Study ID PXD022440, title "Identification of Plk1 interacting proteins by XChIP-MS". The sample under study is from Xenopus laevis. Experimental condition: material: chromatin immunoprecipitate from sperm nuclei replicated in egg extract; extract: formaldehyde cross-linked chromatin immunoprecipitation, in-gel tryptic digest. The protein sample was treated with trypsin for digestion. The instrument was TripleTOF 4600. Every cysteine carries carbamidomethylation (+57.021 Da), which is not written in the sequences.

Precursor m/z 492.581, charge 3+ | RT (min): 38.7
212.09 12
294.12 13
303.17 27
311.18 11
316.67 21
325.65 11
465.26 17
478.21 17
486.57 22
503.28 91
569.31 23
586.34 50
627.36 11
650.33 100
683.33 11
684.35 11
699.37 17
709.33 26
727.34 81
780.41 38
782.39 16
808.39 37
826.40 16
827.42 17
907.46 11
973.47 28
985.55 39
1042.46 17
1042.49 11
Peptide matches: {"RPGEEGTVM(ox)SLAGR": "90%"}
Chemical formula: C59H102N20O22S; Calculated monoisotopic mass: 1474.7198 Da; Intensity explained: 57%; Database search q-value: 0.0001; Measured neutral mass: 1474.721 Da
Interpreted peaks: y3 at 303.17; b3 at 311.18; b9-H2O^2+ at 478.21; precursor-H2O^3+ at 486.57; y5 at 503.28; y6 at 650.33; b7-H2O at 709.33; b7 at 727.34; b8-H2O at 808.39; b8 at 826.40; y9 at 907.46; b10-H2O at 1042.46